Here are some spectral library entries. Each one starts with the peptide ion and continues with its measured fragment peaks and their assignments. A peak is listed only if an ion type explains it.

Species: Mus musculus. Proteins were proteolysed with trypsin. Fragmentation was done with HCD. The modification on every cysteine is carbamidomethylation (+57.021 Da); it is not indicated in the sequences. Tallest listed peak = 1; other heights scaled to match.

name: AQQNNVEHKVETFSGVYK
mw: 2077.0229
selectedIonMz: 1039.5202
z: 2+
mass: [101.071,110.072,120.081,129.103,130.086,136.076,147.113,183.077,200.103,235.107,243.109,244.130,249.099,266.161,267.109,292.165,310.176,311.136,328.162,357.152,409.245,466.266,539.220,553.299,700.365,801.412,893.429,921.418,930.453,1029.524,1032.485,1049.505,1131.565,1157.622]
RelativeIntensity: [0.20,0.15,0.18,0.53,0.22,0.46,0.58,0.32,0.55,0.05,0.08,0.07,0.06,0.23,0.06,0.07,1.00,0.05,0.19,0.17,0.06,0.34,0.06,0.25,0.10,0.08,0.06,0.07,0.10,0.15,0.06,0.09,0.05,0.06]
ann: ["Q immonium","H immonium","F immonium","y1-H2O","y1-NH3","Y immonium","y1","b2-NH3","b2","internal FS","internal QN","internal SGV","internal EH-H2O","internal HK","internal EH","y2-H2O","y2","b3-NH3","b3","internal QNN","y3","y4","b5-NH3","y5","y6","y7","a8","b8","y8","y9","b9-NH3","b9","b10-NH3","y10"]
Confidence: 99%

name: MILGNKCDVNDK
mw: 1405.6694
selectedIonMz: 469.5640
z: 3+
mass: [104.053,129.102,130.086,133.043,143.118,147.113,171.113,199.181,217.137,227.175,243.145,244.129,245.132,262.140,276.065,285.156,300.167,359.156,375.133,376.182,439.706,460.196,475.252,488.213,496.727,516.724,525.237,581.779,590.278,732.296,733.281,750.308,878.403,992.450,1032.444,1049.469]
RelativeIntensity: [0.35,0.55,0.17,0.02,0.07,0.22,0.06,0.08,1.00,0.02,0.03,0.04,0.11,0.16,0.06,0.04,0.02,0.05,0.06,0.14,0.04,0.02,0.11,0.02,0.04,0.05,0.11,0.09,0.09,0.04,0.03,0.21,0.06,0.02,0.03,0.07]
ann: ["M immonium","y1-H2O","y1-NH3","C(cam) immonium","internal LG-CO","y1","internal LG","internal IL-CO","a2","internal IL","internal NK","y2-H2O","b2","y2","internal CD","internal LGN","internal GNK","y3-NH3","internal CDV","y3","y7(2+)","internal GNKC","y4","y8-NH3(2+)","y8(2+)","y9-NH3(2+)","y9(2+)","y10(2+)","y5","y6-H2O","y6-NH3","y6","y7","y8","y9-NH3","y9"]
Confidence: 99%

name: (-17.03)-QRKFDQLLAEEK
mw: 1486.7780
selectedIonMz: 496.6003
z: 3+
mass: [101.071,102.055,120.081,129.103,130.087,147.113,157.134,173.093,185.129,201.087,241.082,258.145,259.093,263.151,268.141,276.156,314.171,329.669,385.185,387.187,396.236,405.198,450.241,476.235,515.310,543.304,589.320,640.320,658.331,702.402,769.365,786.390,871.479,899.474]
RelativeIntensity: [0.11,0.28,0.41,1.00,0.50,0.49,0.08,0.08,0.17,0.22,0.07,0.57,0.09,0.08,0.24,0.45,0.10,0.25,0.08,0.26,0.06,0.11,0.08,0.48,0.08,0.10,0.42,0.08,0.44,0.12,0.07,0.22,0.11,0.12]
ann: ["Q immonium","E immonium","F immonium","y1-H2O","y1-NH3","y1","internal LA-CO","internal AE-CO","internal LA","internal AE","internal EE-H2O","y2-H2O","internal EE","b4-H2O(2+)","b2","y2","internal LAE","b5(2+)","b6-NH3(2+)","y3-H2O","b3","y3","b7(2+)","y4","a4","b4","y5","b5-H2O","b5","y6","b6-NH3","b6","a7","b7"]
Confidence: 99%

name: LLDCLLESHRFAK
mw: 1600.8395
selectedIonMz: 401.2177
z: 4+
mass: [102.055,110.072,120.081,129.102,130.086,133.043,147.113,183.113,199.181,201.123,215.139,218.150,227.175,229.119,243.134,246.127,248.070,274.122,276.065,329.693,342.202,365.219,373.209,381.200,387.205,389.148,428.724,437.731,474.238,485.267,494.272,502.233,521.319,550.814,658.378,688.345,745.413,856.439,874.453,987.532]
RelativeIntensity: [0.12,0.40,0.36,0.66,0.34,0.26,0.36,0.13,1.00,0.14,0.31,0.11,0.54,0.05,0.20,0.28,0.11,0.13,0.43,0.12,0.34,0.09,0.43,0.06,0.05,0.30,0.36,0.34,0.11,0.05,0.33,0.22,0.23,0.05,0.20,0.05,0.36,0.05,0.32,0.16]
ann: ["E immonium","H immonium","F immonium","y1-H2O","y1-NH3","C(cam) immonium","y1","y3(2+)","a2","y2-NH3","internal LE-CO","y2","b2","internal LD","internal LE","internal CL-CO","internal DC-CO","internal CL","internal DC","y5(2+)","b3","y3","y6(2+)","internal SHR","internal CLL","internal LDC","y7-H2O(2+)","y7(2+)","a4","y8-H2O(2+)","y8(2+)","b4","y4","y9(2+)","y5","y11(2+)","y6","y7-H2O","y7","y8"]
Confidence: 99%

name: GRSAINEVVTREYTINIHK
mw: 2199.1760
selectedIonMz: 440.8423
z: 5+
mass: [102.055,110.072,129.103,130.087,136.076,147.113,183.113,197.103,201.123,214.130,216.098,226.082,244.093,251.150,266.161,284.172,301.161,344.204,354.188,372.199,457.287,485.279,494.273,511.300,599.327,624.381,637.846,687.379,687.884,711.341,725.426]
RelativeIntensity: [0.14,1.00,0.26,0.15,0.21,0.18,0.10,0.07,0.10,0.06,0.07,0.07,0.05,0.07,0.18,0.22,0.17,0.23,0.05,0.59,0.12,0.16,0.06,0.12,0.07,0.08,0.18,0.09,0.11,0.06,0.05]
ann: ["E immonium","H immonium","y1-H2O","y1-NH3","Y immonium","y1","internal VT-H2O","b2-NH3","internal VT","b2","internal NE-CO","internal NE-H2O","internal NE","internal IH","y2-H2O","y2","b3","a4","b4-H2O","b4","a5","b5","y4-NH3","y4","b6","y5","y10(2+)","y11(2+)","y11(2+) M+1","b7-NH3","y6"]
Confidence: 99%